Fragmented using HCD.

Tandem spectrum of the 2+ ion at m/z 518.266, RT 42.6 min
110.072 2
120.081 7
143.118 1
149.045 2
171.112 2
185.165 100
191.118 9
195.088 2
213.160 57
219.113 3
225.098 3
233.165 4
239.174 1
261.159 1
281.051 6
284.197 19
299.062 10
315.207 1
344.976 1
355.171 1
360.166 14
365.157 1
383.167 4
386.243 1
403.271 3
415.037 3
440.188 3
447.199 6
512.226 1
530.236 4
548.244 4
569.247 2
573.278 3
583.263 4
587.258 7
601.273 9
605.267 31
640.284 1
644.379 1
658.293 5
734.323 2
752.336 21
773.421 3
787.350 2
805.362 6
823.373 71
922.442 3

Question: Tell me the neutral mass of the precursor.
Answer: From (m/z − 1.00728) × 2 we get 1034.517 Da.

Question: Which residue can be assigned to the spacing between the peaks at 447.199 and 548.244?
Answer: The residue mass of threonine (T) is 101.048, which matches the gap of 101.045.

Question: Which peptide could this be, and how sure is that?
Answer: LVAFGTSHGF (0.99)

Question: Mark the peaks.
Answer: 360.166 is y3; 447.199 is y4; 548.244 is y5; 605.267 is y6; 752.336 is y7; 823.373 is y8; 922.442 is y9; 213.160 is b2; 284.197 is b3; 530.236 is y5-H2O; 587.258 is y6-H2O; 734.323 is y7-H2O; 805.362 is y8-H2O; 185.165 is a2; 143.118 is internal-VA-CO; 171.112 is internal-VA; 191.118 is internal-AF-CO; 195.088 is internal-HG; 219.113 is internal-AF; 225.098 is internal-SH; 383.167 is internal-GTSH; 110.072 is Imm-H; 120.081 is Imm-F

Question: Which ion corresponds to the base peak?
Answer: For m/z 185.165, the assignment is a2: the first 2 residues (LV), charge 1+, minus CO.

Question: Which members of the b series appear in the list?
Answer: b2 and b3.

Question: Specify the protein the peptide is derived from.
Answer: Lethal(2) giant larvae protein homolog 1 (LLGL1, Q15334), residues 612 to 621 (other genes whose proteins hold it: 1).

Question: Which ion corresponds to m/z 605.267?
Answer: m/z 605.267 is due to y6, that is, the last 6 residues (GTSHGF), charge 1+.